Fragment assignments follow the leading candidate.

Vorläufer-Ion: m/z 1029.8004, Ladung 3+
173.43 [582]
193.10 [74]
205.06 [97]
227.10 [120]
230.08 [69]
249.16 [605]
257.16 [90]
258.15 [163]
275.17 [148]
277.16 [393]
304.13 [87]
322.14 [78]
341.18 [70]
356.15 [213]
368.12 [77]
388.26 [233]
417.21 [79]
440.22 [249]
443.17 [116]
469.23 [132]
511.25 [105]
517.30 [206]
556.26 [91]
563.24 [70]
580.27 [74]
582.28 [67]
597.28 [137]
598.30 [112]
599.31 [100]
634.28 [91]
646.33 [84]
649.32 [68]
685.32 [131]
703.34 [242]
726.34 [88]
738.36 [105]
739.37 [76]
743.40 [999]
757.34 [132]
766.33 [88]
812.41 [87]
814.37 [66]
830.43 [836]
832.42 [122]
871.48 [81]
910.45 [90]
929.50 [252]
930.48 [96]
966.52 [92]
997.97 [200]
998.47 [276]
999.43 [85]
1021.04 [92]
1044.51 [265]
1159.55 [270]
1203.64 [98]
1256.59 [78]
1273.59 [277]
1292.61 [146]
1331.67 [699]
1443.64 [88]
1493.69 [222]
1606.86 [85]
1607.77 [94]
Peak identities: 275.17 is y2 +QK, 388.26 is y3 +L, 517.30 is y4 +E, 743.40 is y6 +PE, 830.43 is y7 +S, 929.50 is y8 +V, 1044.51 is y9 +D, 1159.55 is y10 +D, 580.27 is y10++, 1273.59 is y11 +N, 1493.69 is y13 +GY, 277.16 is b2 +YI, 440.22 is b3 +Y, 511.25 is b4 +A, 598.30 is b5 +S, 685.32 is b6 +S, 257.16 is y2-H2O, 258.15 is y2-NH3, 812.41 is y7-H2O, 1256.59 is y11-NH3, 738.36 is b7-H2O, 910.45 is b9-H2O, 249.16 is a2, 205.06 is int(GM(ox)), 227.10 is int(PE), 230.08 is int(ND), 304.13 is int(YAS-H2O), 322.14 is int(YAS), 356.15 is int(PEE), 469.23 is int(PEEL), 597.28 is int(PEELQ)
Likeliest peptide: YIYASSAATYGM(ox)GELGYNDDVSPEELQK
Certainty: firm
Other contenders: none close
PTMs: oxidation on M12; Precursor error: +2.9 ppm; Intensity explained: 61%; Bonds covered: 15 of 27; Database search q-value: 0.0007; Protein: ADP-L-glycero-D-manno-heptose-6-epimerase (hldD, Q8RIA5); Location: 111-138

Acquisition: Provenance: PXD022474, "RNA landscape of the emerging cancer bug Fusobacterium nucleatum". Sample source (organism): Fusobacterium nucleatum subsp. nucleatum ATCC 23726. Sample conditions: strain: ATCC 23726. Enzymatic digestion was performed using trypsin. Fragment spectra were generated by HCD and measured on Orbitrap Fusion.